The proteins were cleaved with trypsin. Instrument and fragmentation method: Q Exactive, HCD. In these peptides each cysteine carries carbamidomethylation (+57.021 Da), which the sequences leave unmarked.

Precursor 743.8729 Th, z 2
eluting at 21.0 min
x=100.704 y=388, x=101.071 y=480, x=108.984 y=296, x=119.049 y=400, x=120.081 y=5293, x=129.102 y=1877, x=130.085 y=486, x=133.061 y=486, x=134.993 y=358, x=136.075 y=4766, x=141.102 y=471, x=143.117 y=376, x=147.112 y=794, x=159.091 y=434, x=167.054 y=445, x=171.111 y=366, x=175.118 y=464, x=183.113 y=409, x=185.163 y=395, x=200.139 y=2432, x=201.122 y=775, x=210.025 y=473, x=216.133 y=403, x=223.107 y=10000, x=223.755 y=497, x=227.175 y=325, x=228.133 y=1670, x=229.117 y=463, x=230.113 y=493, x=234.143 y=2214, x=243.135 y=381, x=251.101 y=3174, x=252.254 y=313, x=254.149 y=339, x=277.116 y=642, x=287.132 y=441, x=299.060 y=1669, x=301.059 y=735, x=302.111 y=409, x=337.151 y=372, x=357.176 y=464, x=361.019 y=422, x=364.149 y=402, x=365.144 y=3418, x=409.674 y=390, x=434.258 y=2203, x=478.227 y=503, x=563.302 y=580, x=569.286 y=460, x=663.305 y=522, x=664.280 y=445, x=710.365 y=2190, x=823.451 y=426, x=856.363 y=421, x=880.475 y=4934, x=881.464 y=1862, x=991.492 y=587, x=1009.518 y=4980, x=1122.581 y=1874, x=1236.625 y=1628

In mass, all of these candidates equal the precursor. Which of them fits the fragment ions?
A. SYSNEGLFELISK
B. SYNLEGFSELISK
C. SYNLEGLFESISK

Option: C; peptide: SYNLEGLFESISK. Matches (b and y ions) = 4 for A, 9 for B and 12 for C.

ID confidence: almost certain
Fragment ions: y1 147.112; y2 234.143; y4 434.258; y5 563.302; y6 710.365; y7 823.451; y8 880.475; y9 1009.518; y10 1122.581; y11 1236.625; b2 251.101; b3 365.144; b4 478.227; b6 664.280; y1-H2O 129.102; y1-NH3 130.085; y2-H2O 216.133; y9-H2O 991.492; a2 223.107; a3 337.151; int(GL-CO) 143.117; int(GL) 171.111; int(SI-H2O) 183.113; int(NL-CO) 200.139; int(SI) 201.122; int(NL) 228.133; int(LE) 243.135; int(FE) 277.116; int(NLE) 357.176; int(FES) 364.149; imm. F 120.081; imm. Y 136.075